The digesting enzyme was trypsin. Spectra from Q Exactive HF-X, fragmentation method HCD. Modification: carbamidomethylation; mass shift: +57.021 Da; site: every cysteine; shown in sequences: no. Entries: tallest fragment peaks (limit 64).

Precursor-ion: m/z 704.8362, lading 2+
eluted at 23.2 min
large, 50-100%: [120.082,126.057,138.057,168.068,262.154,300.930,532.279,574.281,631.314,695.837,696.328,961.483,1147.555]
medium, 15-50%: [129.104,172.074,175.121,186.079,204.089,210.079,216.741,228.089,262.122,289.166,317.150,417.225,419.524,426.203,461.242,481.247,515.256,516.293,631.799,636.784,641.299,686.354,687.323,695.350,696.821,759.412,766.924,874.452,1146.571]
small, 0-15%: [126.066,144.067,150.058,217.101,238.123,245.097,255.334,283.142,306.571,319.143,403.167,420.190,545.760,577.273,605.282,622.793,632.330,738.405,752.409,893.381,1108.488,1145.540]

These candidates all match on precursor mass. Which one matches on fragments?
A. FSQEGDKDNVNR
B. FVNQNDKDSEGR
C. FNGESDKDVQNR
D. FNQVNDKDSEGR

The answer is C.

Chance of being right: 0.99
Peak assignments: 120.08 is imm F; 175.12 is y1; 245.10 is b2-NH3; 262.12 is b2; 289.17 is y2; 319.14 is b3; 417.23 is y3; 481.25 is y8²⁺; 516.29 is y4; 545.76 is y9²⁺; 574.28 is y10²⁺; 622.79 is y11-NH3²⁺; 631.31 is y5; 695.84 is parent-H2O²⁺; 696.33 is parent-NH3²⁺; 759.41 is y6; 874.45 is y7; 893.38 is b8; 961.48 is y8; 1147.56 is y10